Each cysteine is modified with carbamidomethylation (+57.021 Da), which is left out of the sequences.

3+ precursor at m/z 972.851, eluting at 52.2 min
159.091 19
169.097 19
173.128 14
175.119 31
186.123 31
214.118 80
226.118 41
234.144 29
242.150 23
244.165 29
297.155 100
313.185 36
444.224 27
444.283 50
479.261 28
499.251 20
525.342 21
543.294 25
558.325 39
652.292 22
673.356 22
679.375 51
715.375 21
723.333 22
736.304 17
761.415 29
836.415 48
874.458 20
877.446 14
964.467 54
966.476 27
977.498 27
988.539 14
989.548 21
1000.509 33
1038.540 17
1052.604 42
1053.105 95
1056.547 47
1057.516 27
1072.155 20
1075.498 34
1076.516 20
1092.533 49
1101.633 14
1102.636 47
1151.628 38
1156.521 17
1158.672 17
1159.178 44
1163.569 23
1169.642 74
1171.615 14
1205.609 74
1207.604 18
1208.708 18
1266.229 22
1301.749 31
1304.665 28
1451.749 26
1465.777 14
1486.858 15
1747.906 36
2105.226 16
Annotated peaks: y2 +SK 234.144; y4 +PL 444.283; y5 +N 558.325; y6 +D 673.356; y7 +Y 836.415; y8 +Q 964.467; y9 +Q 1092.533; y10 +L 1205.609; y11 +V 1304.665; y12 +F 1451.749; y15 +PAQ 1747.906; y15 2+ 874.458; b2 +QL 242.150; b5 +LGI 525.342; b10 1056.547; b11 +I 1169.642; b14 +PAQ 1465.777; y9-NH3 1075.498; b10-H2O 1038.540; b11-H2O 1151.628; internal PAQ 297.155; internal PAQF 444.224; internal PAQFV 543.294
Call: QLLGISSVEEIPAQFVLQQYDNPLSK
Certainty: 0.99
PTMs: none
Molecular formula: C132H210N32O42
Monoisotopic mass: 2915.5280 Da
Share of listed intensity explained: 44%
Bonds covered: 14 of 25
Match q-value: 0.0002
Neutral mass: 2915.531 Da

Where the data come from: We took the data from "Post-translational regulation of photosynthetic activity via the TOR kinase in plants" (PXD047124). The sample is from Nicotiana benthamiana. Experimental condition: material: leaf; treatment: biotin labelling; time: 2 h; extract: streptavidin enrichment of biotinylated proteins. The proteins had been digested by trypsin. Spectra were recorded on Q Exactive using HCD fragmentation.